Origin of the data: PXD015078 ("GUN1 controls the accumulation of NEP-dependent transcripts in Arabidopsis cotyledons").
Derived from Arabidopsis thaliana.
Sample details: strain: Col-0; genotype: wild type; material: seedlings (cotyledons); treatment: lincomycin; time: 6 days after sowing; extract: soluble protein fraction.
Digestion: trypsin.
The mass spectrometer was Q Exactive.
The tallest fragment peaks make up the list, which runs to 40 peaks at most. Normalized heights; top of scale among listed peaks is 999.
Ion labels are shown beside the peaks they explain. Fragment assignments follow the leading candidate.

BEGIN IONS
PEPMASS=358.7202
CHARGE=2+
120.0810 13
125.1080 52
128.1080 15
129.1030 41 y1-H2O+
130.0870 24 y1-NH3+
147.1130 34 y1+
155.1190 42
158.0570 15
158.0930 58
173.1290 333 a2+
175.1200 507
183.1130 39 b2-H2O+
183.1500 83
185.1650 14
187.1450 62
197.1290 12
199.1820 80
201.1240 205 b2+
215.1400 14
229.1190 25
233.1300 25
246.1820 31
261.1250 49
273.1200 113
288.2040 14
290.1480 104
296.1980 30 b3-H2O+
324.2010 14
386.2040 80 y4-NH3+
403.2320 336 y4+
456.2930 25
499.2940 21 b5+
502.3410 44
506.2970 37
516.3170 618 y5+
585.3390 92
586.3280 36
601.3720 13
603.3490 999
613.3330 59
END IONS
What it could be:
* SILQGAK, 0.60
* LSQGIAK, 0.10